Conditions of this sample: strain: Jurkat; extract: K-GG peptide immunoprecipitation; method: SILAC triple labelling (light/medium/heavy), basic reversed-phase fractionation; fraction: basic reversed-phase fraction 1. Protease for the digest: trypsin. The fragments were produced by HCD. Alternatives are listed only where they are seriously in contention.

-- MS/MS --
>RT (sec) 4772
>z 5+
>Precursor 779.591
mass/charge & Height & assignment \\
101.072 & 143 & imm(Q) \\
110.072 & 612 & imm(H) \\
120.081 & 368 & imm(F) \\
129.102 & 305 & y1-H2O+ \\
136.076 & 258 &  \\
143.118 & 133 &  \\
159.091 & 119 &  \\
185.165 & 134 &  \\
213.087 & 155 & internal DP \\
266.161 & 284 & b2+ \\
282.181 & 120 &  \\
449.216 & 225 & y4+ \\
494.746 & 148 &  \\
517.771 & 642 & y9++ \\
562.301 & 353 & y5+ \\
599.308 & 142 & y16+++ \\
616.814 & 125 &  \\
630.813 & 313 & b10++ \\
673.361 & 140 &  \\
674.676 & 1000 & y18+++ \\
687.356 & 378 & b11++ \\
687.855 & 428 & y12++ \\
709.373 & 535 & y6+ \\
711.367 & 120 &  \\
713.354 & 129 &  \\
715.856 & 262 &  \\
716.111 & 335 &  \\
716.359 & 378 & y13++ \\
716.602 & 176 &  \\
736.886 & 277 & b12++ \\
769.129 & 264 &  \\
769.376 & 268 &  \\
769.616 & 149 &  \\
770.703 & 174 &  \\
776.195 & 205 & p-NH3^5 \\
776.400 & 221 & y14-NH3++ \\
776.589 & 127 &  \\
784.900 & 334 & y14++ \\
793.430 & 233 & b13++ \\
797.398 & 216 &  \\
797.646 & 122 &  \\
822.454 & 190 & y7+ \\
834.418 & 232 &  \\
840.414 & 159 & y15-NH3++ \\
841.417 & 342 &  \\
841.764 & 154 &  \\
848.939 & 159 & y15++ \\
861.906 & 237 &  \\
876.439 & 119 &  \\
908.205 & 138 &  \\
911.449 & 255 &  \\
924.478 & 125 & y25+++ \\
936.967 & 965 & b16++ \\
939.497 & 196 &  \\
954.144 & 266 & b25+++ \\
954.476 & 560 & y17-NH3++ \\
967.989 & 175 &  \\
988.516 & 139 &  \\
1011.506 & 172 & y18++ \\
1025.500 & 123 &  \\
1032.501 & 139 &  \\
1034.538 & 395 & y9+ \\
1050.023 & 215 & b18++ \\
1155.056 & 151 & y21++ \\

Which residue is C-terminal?
K = lysine.

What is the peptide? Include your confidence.
HKEFFSLFSHIVLGDDPEVQHGKPDPDIFLAC[Carbamidomethyl]AK (99%)

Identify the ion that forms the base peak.
The signal at m/z 674.676 is annotated y18+++: the last 18 residues (PEVQHGKPDPDIFLACAK), charge 3+.

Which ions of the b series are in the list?
b2, b10, b11, b12, b13, b16, b18 and b25.